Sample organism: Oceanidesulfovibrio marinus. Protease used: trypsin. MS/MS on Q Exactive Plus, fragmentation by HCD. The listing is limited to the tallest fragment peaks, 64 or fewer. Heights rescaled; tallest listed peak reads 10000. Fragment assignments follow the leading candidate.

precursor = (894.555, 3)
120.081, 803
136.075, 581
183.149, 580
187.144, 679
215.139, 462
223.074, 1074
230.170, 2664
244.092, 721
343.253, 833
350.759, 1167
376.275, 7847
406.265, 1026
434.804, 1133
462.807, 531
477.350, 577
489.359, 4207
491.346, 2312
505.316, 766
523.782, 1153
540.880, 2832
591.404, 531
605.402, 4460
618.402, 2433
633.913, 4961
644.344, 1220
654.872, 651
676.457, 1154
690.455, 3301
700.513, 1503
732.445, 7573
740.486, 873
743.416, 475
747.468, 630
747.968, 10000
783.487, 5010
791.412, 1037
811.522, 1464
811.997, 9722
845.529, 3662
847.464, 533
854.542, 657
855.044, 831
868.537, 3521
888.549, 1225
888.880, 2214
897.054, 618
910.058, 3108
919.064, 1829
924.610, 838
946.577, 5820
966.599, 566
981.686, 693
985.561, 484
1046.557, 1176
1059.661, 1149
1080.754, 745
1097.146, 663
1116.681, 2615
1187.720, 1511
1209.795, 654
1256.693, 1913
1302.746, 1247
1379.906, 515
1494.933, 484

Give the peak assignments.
{"y1 +K[+229.1629]": 376.275, "y2 +I": 489.359, "y3 +E": 618.402, "y4 +N": 732.445, "y5 +I": 845.529, "y6 +T": 946.577, "y7 +L": 1059.661, "y8 +G": 1116.681, "y9 +A": 1187.720, "y10 +D": 1302.746, "b1 +[+229.1629]-L": 343.253, "b2 +K[+229.1629]": 700.513, "b2 2+": 350.759, "b4 2+ +PA": 434.804, "b5 +L": 981.686, "b5 2+": 491.346, "b6 +V": 1080.754, "b6 2+": 540.880, "b7 +E": 1209.795, "b7 2+": 605.402, "b8 2+ +G": 633.913, "b9 +L": 1379.906, "b9 2+": 690.455, "b10 +D": 1494.933, "b10 2+": 747.968, "b11 2+ +A": 783.487, "b12 2+ +G": 811.997, "b13 2+ +L": 868.537, "b14 2+ +T": 919.064, "b17 2+ +INE": 1097.146, "b14-H2O 2+": 910.058, "b15-H2O 2+": 966.599, "precursor-H2O 3+": 888.549, "precursor-NH3 3+": 888.880, "internal LT-CO": 187.144, "internal LT": 215.139, "internal NE": 244.092, "whole tag": 230.170}

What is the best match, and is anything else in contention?
[+229.1629]-LK[+229.1629]PALVEGLDAGLTINEIK[+229.1629]
Match confidence: 99%